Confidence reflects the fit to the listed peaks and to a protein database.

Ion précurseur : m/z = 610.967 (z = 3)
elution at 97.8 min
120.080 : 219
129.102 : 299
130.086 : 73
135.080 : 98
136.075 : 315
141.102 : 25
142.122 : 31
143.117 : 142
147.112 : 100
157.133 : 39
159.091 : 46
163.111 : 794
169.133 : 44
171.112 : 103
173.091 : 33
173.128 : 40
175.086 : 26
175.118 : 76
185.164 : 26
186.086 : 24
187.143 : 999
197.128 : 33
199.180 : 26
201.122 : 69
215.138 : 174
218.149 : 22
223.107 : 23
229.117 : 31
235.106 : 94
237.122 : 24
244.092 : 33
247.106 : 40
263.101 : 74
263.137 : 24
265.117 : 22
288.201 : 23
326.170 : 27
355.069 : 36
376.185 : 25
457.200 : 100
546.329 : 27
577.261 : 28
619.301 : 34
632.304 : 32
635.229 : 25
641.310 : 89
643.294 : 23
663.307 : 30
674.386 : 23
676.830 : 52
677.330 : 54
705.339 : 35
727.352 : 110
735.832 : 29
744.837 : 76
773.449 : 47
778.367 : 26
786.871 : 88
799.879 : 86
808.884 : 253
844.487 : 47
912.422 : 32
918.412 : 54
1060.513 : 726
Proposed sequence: TIYTAPLDMIQVTQAK + a calcium ion in place of two protons (+37.947 Da) (site open)
Probability: 0.90
From protein: Nebulin (Neb, A0A571BF58) | Species: Mus musculus
Interpreted peaks: {"129.102": "y1-H2O", "130.086": "y1-NH3", "136.075": "immonium Y", "147.112": "y1", "187.143": "a2", "197.128": "b2-H2O", "201.122": "y2-NH3", "215.138": "b2", "218.149": "y2", "632.304": "y11-H2O++", "641.310": "y11++", "674.386": "y6", "676.830": "y12++", "677.330": "y12++ iso1", "727.352": "y13++", "799.879": "y14-H2O++", "808.884": "y14++"}

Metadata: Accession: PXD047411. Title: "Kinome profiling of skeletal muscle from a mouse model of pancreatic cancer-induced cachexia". Biological source: Mus musculus. Sample details: strain: C57BL/6J; material: quadriceps muscle; extract: multiplexed kinase inhibitor bead enrichment. The peptides result from digestion with trypsin. Peptides were fragmented with HCD and the spectra were recorded on Q Exactive HF.